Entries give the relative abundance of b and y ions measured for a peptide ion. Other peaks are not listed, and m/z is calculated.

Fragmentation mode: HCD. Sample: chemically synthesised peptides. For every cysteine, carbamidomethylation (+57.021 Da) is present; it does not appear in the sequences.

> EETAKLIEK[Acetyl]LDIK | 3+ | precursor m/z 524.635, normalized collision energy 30
* 147.113 -> 13 <y1>
* 260.197 -> 24 <y2>
* 329.710 -> 1 <y5++>
* 375.224 -> 13 <y3>
* 394.232 -> 3 <y6++>
* 450.774 -> 11 <y7++>
* 488.308 -> 21 <y4>
* 559.272 -> 46 <b5>
* 658.413 -> 36 <y5>
* 672.356 -> 100 <b6>
* 785.440 -> 15 <b7>
* 787.456 -> 91 <y6>
* 900.540 -> 31 <y7>
* 914.483 -> 5 <b8>
* 1013.624 -> 3 <y8>
* 1084.589 -> 3 <b9>

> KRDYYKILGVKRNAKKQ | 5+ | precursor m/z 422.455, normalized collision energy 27
* 147.076 -> 15 <y1>
* 200.619 -> 23 <b3++>
* 275.171 -> 15 <y2>
* 343.549 -> 15 <y9+++>
* 381.244 -> 23 <y10+++>
* 400.230 -> 23 <b3>
* 418.938 -> 23 <y11+++>
* 427.730 -> 38 <b6++>
* 436.775 -> 31 <y7++>
* 461.637 -> 31 <y12+++>
* 484.272 -> 15 <b7++>
* 486.309 -> 8 <y8++>
* 514.820 -> 100 <y9++>
* 515.991 -> 15 <y13+++>
* 570.346 -> 23 <y14+++>
* 571.362 -> 46 <y10++>
* 627.904 -> 23 <y11++>
* 726.357 -> 15 <b5>

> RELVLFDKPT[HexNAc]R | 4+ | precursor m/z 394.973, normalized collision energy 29
* 175.119 -> 5 <y1>
* 286.151 -> 33 <b2>
* 352.701 -> 4 <y4++>
* 399.235 -> 100 <b3>
* 410.214 -> 3 <y5++>
* 483.748 -> 13 <y6++>
* 498.303 -> 80 <b4>
* 540.290 -> 11 <y7++>
* 576.299 -> 17 <y3>
* 611.388 -> 17 <b5>
* 704.394 -> 6 <y4>
* 758.456 -> 3 <b6>
* 819.421 -> 8 <y5>
* 873.483 -> 4 <b7>
* 966.489 -> 1 <y6>

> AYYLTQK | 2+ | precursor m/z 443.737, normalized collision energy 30
* 147.113 -> 21 <y1>
* 235.108 -> 23 <b2>
* 275.171 -> 11 <y2>
* 326.687 -> 4 <y5++>
* 376.219 -> 45 <y3>
* 408.219 -> 5 <y6++>
* 489.303 -> 32 <y4>
* 652.366 -> 100 <y5>
* 815.430 -> 13 <y6>